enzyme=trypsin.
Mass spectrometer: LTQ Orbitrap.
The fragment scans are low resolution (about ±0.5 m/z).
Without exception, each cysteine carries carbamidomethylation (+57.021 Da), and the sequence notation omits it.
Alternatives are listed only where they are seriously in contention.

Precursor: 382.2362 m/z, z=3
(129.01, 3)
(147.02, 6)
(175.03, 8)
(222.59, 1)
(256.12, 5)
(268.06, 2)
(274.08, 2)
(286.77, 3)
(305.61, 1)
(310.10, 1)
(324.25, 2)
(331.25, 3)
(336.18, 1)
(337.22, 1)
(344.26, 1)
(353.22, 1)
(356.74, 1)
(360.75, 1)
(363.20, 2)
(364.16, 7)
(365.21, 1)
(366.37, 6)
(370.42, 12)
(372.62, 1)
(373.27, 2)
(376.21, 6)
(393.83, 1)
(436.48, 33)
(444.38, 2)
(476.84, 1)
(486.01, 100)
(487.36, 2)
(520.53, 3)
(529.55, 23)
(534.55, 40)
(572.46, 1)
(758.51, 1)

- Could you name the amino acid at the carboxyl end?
  Arginine, i.e. R.

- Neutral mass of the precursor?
  1143.687 Da, which is the difference m/z − 1.00728 multiplied by 3.

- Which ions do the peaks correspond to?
  y1 +R (175.03) | y2 +R (331.25) | y3 +L (444.38) | y4 2+ +K (286.77) | b3 +ASP (256.12) | b9 2+ (486.01) | precursor-H2O 3+ (376.21)

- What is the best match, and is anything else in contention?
  ASPFGIKLRR
Confidence: 0.90
Other possibilities: none

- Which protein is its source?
  Capping protein-inhibiting regulator of actin dynamics (Cracd, Q5PR69), residues 903 to 912.